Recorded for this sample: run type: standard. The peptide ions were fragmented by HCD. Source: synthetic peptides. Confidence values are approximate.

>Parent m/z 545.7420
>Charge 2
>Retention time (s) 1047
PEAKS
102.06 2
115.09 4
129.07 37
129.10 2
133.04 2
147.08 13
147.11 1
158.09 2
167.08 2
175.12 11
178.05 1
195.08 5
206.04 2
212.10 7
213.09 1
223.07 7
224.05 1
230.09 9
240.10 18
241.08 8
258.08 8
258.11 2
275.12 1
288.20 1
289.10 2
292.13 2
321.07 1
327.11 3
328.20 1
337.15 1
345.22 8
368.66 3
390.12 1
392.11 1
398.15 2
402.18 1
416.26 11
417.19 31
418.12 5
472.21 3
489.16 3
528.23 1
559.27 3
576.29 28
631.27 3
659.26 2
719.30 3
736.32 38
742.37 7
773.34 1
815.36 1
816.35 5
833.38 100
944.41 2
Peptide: EQPC[Carbamidomethyl]C[Carbamidomethyl]AGLR 99%
Theoretical neutral mass: 1089.4695 Da
Peak identities: y1 175.12, y2 288.20, y3 345.22, y4 416.26, y5 576.29, y6 736.32, y6++ 368.66, y7 833.38, y7++ 417.19, y1-NH3 158.09, y3-NH3 328.20, y5-NH3 559.27, y6-NH3 719.30, y7-NH3 816.35, y8-NH3 944.41, b2-H2O 240.10, b2-NH3 241.08, b3-H2O 337.15, a1 102.06, internal AG 129.07, internal C[Carbamidomethyl]AG 289.10, internal C[Carbamidomethyl]C[Carbamidomethyl] 321.07, internal C[Carbamidomethyl]C[Carbamidomethyl]A 392.11, internal C[Carbamidomethyl]AGL 402.18, internal PC[Carbamidomethyl]C[Carbamidomethyl] 418.12, internal PC[Carbamidomethyl]C[Carbamidomethyl]A 489.16, internal PC[Carbamidomethyl]C[Carbamidomethyl]AGL 659.26, immonium C(cam) 133.04